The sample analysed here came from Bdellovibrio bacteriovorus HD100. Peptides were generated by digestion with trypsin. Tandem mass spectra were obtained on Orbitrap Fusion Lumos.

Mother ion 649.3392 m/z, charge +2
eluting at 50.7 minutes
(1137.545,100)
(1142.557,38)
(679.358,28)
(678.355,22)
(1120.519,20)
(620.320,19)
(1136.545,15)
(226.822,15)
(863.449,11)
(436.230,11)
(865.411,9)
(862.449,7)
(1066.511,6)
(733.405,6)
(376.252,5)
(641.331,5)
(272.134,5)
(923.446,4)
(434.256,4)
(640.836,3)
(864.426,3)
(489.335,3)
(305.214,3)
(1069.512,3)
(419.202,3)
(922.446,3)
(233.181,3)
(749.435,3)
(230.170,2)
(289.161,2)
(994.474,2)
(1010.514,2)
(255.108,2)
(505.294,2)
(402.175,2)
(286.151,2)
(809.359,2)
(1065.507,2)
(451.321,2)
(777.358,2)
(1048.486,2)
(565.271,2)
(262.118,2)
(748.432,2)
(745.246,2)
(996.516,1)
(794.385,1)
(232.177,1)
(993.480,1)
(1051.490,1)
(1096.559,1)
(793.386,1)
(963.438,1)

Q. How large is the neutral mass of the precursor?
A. M = (m/z − 1.00728) × 2 = 1296.664 Da.

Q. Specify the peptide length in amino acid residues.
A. Residues: 8.

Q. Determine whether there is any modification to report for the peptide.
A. Yes, the peptide bears a TMTpro tag on the N-terminus.

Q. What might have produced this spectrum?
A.
1) (+304.21)-EADIEFNR (very high, 99%)

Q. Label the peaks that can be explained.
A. 678.355 (y_5), 620.320 (b_3), 436.230 (y_3), 862.449 (b_5), 733.405 (b_4), 272.134 (y_2-NH3), 434.256 (b_1), 864.426 (y_7), 305.214 (cleaved tag), 419.202 (y_3-NH3), 289.161 (y_2), 505.294 (b_2), 565.271 (y_4), 793.386 (y_6)

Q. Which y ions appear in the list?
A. y2, y3, y4, y5, y6 and y7.

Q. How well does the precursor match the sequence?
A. Calculated m/z 649.3390 implies an error of +0.3 ppm.

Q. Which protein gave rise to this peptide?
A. Uncharacterized protein (Bd2738, Q6MJN4), residues 152 to 159.

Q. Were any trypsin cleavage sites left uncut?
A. The peptide contains none.